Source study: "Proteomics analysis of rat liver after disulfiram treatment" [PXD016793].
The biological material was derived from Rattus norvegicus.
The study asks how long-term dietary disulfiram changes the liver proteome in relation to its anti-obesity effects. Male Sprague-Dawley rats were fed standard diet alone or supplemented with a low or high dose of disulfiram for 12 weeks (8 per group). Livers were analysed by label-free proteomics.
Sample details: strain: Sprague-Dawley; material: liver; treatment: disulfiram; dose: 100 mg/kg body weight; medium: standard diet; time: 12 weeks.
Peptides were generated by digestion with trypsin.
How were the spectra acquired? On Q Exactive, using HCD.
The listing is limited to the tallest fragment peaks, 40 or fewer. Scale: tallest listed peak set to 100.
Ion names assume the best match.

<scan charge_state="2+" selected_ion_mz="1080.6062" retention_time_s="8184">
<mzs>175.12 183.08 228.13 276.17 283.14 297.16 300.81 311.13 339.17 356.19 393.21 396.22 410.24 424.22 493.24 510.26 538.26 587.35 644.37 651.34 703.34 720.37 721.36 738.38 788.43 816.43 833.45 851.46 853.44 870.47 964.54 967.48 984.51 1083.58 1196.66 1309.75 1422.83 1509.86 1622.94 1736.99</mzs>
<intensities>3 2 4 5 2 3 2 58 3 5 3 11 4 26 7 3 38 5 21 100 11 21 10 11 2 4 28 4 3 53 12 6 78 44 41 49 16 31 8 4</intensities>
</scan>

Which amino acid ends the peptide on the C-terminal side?
R = arginine.

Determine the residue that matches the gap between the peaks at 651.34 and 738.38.
The gap equals 87.04 and corresponds to serine (S), which has a residue mass of 87.03.

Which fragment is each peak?
175.12 y1, 183.08 b2, 228.13 internal LN, 276.17 y2, 283.14 a3, 311.13 b3, 356.19 internal QLN, 396.22 a4, 424.22 b4, 510.26 a5, 538.26 b5, 587.35 y5, 644.37 y6, 651.34 b6, 720.37 b7-H2O, 738.38 b7, 833.45 b8-H2O, 851.46 b8, 853.44 y8-NH3, 870.47 y8, 964.54 b9, 967.48 y9-NH3, 984.51 y9, 1083.58 y10, 1196.66 y11, 1309.75 y12, 1422.83 y13, 1509.86 y14, 1622.94 y15, 1736.99 y16

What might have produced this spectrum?
[-17.0265]-QAQLNLSILLVNPEGPTLTR
Confidence: firm, 99%

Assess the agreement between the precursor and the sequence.
Compared with the calculated m/z (1080.6048), the error amounts to +1.3 ppm.

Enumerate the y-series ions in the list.
y1, y2, y5, y6, y8, y9, y10, y11, y12, y13, y14, y15 and y16.

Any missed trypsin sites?
The peptide contains none.